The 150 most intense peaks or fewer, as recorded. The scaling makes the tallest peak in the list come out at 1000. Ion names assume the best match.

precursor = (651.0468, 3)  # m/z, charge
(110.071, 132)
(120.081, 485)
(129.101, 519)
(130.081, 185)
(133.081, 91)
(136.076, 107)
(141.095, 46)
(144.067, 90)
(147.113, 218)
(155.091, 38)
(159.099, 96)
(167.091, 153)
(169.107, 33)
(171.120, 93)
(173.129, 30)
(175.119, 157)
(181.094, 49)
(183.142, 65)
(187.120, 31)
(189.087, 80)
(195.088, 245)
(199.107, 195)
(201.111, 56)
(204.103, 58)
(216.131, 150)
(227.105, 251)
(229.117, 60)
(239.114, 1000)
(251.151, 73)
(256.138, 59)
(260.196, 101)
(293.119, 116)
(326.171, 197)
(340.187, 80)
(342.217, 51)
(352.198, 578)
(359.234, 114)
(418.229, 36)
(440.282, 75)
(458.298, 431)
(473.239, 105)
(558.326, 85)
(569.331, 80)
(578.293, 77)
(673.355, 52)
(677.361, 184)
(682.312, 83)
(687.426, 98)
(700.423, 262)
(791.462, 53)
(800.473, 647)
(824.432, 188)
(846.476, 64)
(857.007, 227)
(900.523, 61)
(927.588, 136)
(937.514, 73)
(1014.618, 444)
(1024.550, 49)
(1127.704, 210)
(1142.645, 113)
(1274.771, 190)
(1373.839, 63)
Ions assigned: y1+ +K at 147.11, y2+ +L at 260.20, y4+ +PT at 458.30, y6+ +LE at 700.42, y8+ +KV at 927.59, y9+ +S at 1014.62, y10+ +L at 1127.70, y11+ +F at 1274.77, y12+ +V at 1373.84, y12++ at 687.43, y14++ +PE at 800.47, y15++ +L at 857.01, b2+ +TH at 239.11, b3+ +L at 352.20, b5+ +PE at 578.29, b6+ +V at 677.36, b7+ +F at 824.43, b8+ +L at 937.51, b9+ +S at 1024.55, b15++ at 846.48, y1-H2O+ at 129.10, y4-H2O+ at 440.28, y5-H2O+ at 569.33, y14-H2O++ at 791.46, PT internal at 199.11, EV internal at 229.12, HL internal at 251.15, PEV internal at 326.17, LPE internal at 340.19, PEVF internal at 473.24, PEVFLS internal at 673.36, imm H at 110.07, imm F at 120.08
Interpretation: THLPEVFLSKVLEPTLK
Assignment confidence: very strong
PTMs: none | Calculated monoisotopic mass: 1950.1190 Da | Mass error: -0.2 ppm | Intensity explained: 72% | Cleavages seen: 11 of 16 | From protein: Vitamin D-binding protein (GC, P02774) | Position in protein: 354-370 | Species: Homo sapiens

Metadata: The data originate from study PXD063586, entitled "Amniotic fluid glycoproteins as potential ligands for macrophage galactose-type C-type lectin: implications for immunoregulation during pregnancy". The sample was obtained from Homo sapiens. Sample details: material: amniotic fluid. Enzymatic digestion was performed using trypsin. The mass spectrometer was Orbitrap Exploris 480.